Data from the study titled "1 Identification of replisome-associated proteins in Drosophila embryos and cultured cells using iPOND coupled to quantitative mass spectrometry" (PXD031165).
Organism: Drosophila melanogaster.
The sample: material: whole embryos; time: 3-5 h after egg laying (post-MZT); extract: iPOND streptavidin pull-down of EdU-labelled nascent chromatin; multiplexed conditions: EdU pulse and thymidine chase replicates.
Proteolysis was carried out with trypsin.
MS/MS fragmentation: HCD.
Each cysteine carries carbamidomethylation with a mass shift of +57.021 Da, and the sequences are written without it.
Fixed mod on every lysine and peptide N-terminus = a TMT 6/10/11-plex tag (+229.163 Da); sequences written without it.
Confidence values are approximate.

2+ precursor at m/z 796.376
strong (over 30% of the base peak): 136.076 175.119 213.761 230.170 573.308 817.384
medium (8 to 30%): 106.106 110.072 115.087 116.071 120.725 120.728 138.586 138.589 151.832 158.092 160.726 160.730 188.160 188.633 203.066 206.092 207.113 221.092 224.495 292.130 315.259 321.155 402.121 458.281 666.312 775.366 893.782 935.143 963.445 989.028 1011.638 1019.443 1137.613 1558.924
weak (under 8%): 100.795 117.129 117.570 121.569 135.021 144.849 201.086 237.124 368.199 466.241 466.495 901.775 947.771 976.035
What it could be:
1. LDDSDSTYGAYR: 0.99
PTMs: only the fixed ones
Matched intensity: 50%
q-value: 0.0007
Source protein: Probable 6-phosphogluconolactonase (Pgls, Q9VZ64)
Protein positions: 80-91
Species: Drosophila melanogaster
Precursor neutral mass: 1590.737 Da
Labelled peaks: y1 = 175.119 | y4 = 466.241 | y7 = 817.384 | y9 = 1019.443 | b2 = 458.281 | b3 = 573.308 | b5 = 775.366 | b7 = 963.445 | y1-NH3 = 158.092 | y2-NH3 = 321.155 | a1 = 315.259 | YGA internal = 292.130 | imm. Y = 136.076 | cleaved tag = 230.170